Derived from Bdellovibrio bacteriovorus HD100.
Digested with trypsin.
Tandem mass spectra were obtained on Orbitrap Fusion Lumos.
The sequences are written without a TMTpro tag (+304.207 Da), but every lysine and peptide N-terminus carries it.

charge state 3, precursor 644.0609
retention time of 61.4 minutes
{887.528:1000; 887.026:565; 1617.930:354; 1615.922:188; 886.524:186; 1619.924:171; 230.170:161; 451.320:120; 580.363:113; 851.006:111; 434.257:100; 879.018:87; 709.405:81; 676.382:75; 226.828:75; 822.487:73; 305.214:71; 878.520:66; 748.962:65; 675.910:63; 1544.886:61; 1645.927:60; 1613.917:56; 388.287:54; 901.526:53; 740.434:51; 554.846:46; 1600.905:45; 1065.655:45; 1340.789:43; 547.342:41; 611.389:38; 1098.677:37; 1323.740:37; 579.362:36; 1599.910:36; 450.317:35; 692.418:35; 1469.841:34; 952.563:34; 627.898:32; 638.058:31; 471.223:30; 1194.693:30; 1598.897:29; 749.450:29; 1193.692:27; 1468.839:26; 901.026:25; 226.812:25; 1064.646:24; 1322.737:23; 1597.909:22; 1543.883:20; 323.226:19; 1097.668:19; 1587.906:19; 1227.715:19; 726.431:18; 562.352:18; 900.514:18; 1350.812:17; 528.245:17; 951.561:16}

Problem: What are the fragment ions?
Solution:
mz,ion
451.320,y1 +K
580.363,y2 +E
709.405,y3 +E
822.487,y4 +L
627.898,y5++ +K
692.418,y6++ +E
748.962,y7++ +L
434.257,b1 +E
547.342,b2 +L
676.382,b3 +E
554.846,b4++ +K
611.389,b5++ +L
1350.812,b6 +E
675.910,b6++
740.434,b7++ +E
562.352,y2-H2O
638.058,parent-H2O+++
305.214,cleaved tag

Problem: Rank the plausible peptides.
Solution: ELEKLEEK - secure, 99%

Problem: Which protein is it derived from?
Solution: Cell division protein ZapA (Bd1185, Q6MNQ5), residues 76 to 83.